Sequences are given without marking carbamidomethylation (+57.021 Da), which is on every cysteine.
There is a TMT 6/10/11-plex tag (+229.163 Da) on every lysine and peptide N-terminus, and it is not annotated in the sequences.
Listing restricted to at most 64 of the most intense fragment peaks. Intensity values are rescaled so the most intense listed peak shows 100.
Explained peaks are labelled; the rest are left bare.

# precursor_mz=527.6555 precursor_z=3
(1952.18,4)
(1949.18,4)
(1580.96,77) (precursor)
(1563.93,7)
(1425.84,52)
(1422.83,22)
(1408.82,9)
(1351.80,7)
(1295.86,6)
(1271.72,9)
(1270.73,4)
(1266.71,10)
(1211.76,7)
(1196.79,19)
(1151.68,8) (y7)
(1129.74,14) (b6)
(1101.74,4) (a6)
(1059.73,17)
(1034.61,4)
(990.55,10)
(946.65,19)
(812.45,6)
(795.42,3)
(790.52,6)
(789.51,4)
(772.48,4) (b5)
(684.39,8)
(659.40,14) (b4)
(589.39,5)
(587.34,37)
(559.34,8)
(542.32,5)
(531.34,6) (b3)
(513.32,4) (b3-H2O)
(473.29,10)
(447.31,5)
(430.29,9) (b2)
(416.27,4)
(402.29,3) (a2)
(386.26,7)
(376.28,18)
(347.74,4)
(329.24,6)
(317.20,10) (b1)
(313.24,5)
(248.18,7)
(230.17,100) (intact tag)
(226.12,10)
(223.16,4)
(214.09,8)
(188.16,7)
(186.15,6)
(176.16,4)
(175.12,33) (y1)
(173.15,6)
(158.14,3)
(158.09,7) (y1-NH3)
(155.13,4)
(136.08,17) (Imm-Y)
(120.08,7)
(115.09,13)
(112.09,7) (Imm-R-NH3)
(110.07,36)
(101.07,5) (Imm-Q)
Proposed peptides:
1) SITQIKYNR: confident, 99%
Elemental formula: C65[13C]8H123N17[15N]2O19
Monoisotopic mass: 1579.9452 Da
Mass error: -0.3 ppm
Explained intensity: 41%
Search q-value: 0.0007
Source protein: Eukaryotic translation initiation factor 3 subunit I (EIF3I, Q13347)
Species: Homo sapiens
Residues whose order the peaks leave open: Y7-N8

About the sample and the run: Derived from Homo sapiens. Sample conditions: strain: iPSC line with NKX2-1 GFP and SFTPC tdTomato reporters; material: iPSC-derived alveolar epithelial type 2 cells; genotype: doxycycline-inducible KRAS G12D in AAVS1; extract: whole proteome; tmt mix: doxycycline vs vehicle. Proteins were proteolysed with trypsin. Spectra from Q Exactive HF-X. Note that fragments of known charge are reported as if singly charged.